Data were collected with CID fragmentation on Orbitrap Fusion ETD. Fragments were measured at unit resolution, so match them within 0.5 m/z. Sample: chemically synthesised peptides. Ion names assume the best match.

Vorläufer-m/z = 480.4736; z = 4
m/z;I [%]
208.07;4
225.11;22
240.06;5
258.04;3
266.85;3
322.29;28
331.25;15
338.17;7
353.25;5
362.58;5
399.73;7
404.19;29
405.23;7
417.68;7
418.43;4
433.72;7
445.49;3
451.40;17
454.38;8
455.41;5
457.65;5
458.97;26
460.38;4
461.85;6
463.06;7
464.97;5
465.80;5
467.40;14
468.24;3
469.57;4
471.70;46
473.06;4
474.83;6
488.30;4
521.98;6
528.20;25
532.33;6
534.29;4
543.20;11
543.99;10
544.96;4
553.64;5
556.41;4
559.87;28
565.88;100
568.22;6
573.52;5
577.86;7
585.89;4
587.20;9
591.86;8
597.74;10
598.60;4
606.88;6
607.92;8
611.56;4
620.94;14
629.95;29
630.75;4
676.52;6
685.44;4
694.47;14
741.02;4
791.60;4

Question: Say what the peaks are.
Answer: 225.11 -> b2, 331.25 -> y5^2, 338.17 -> b3, 404.19 -> y3, 405.23 -> y3 iso1, 451.40 -> y11^3, 528.20 -> y13^3, 532.33 -> y4, 543.20 -> y9^2, 568.22 -> b5, 591.86 -> b15^3, 620.94 -> b11-H2O^2, 629.95 -> b11^2, 694.47 -> b12^2

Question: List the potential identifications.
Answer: SHLTEHEHGTEEKPC(cam)K
Chance of being right: 0.99
Lower-ranked matches: none found

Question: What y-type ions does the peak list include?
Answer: y3, y4, y5, y9, y11 and y13.

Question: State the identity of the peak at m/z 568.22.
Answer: The identity of the m/z 568.22 peak is b5: the first 5 residues (SHLTE), charge 1+.